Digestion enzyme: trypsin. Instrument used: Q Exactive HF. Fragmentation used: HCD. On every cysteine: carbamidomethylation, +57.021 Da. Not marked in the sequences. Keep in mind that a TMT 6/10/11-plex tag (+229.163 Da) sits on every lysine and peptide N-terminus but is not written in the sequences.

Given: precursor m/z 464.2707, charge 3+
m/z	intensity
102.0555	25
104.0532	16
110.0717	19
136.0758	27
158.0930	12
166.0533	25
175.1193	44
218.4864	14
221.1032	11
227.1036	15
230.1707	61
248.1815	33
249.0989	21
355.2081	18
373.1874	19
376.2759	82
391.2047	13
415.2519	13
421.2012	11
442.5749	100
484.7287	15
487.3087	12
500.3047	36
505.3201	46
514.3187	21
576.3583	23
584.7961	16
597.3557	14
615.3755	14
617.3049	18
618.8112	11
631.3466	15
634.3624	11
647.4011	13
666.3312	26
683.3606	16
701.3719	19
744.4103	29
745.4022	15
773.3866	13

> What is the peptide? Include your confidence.
QGVTEAAEK (confident, 99%)

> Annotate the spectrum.
  376.2759 y(1)
  230.1707 tag ion
  505.3201 y(2)
  744.4103 b(5)
  102.0555 imm E
  576.3583 y(3)
  514.3187 b(3)
  597.3557 b(4)-H2O
  615.3755 b(4)
  647.4011 y(4)
  415.2519 b(2)
  487.3087 y(2)-H2O

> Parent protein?
Beta-synuclein (Sncb, Q63754), residues 24 to 32 (shared; other genes: 1).

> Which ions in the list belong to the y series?
y1, y2, y3 and y4.